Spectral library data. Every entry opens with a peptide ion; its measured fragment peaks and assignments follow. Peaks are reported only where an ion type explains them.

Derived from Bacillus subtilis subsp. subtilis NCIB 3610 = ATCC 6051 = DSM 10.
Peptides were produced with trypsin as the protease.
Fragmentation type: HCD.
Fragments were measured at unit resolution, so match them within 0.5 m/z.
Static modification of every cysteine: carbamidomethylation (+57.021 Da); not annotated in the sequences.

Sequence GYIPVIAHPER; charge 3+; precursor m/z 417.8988
221.14; 39.63 <b2> / 305.22; 37.66 <y5(2+)> / 307.10; 42.14 <y8(3+)> / 316.19; 16.29 <b3-18>
322.18; 15.00 <b6(2+)> / 361.51; 35.22 <y6(2+)> / 383.20; 17.56 <y3-18> / 401.20; 70.85 <y3>
402.18; 17.25 <y3 M+1> / 411.35; 20.68 <y7(2+)> / 460.07; 100.00 <y8(2+)> / 516.48; 14.76 <y9(2+)>
520.21; 11.69 <y4-18> / 538.14; 38.10 <y4> / 609.16; 55.02 <y5> / 722.35; 97.90 <y6>
723.36; 44.92 <y6 M+1> / 821.37; 18.07 <y7>
Match confidence: 0.99